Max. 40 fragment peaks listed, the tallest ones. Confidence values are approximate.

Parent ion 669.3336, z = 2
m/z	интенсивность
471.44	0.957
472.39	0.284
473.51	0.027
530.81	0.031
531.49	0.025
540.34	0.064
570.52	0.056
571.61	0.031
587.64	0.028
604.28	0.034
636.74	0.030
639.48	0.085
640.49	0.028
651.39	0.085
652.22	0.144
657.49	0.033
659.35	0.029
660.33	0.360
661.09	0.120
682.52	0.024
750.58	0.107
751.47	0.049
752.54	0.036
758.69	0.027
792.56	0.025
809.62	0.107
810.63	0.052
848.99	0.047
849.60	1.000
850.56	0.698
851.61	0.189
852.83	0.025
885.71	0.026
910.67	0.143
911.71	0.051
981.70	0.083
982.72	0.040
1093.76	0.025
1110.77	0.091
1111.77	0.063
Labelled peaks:
| m/z | ion |
|---|---|
| 540.34 | y4 |
| 639.48 | y5 |
| 809.62 | y7 |
| 910.67 | y8 |
| 981.70 | y9 |
| 1110.77 | y10 |
| 792.56 | y7-NH3 |
| 1093.76 | y10-NH3 |
| 682.52 | b7-NH3 |
| 885.71 | a9 |
| 660.33 | precursor-H2O^2+ |
| 640.49 | y5 M+1 |
| 810.63 | y7 M+1 |
| 911.71 | y8 M+1 |
| 982.72 | y9 M+1 |
| 1111.77 | y10 M+1 |
Match: LNEATGIVDYDK
Conf.: firm
Molecular formula: C58H92N14O22
Theoretical neutral mass: 1336.6511 Da
Mass error: +1.2 ppm
Order not fixed by the main ion series: L1-N2, G6-I7, D9-K12

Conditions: Species of origin: Selaginella moellendorffii. Sample conditions: run type: fraction series; material: green tissue; extract: native protein extract, size exclusion chromatography; fraction: SEC fraction 20. Digested with trypsin. Spectra from Orbitrap Fusion Lumos. Fragment m/z values are accurate only to about 0.5.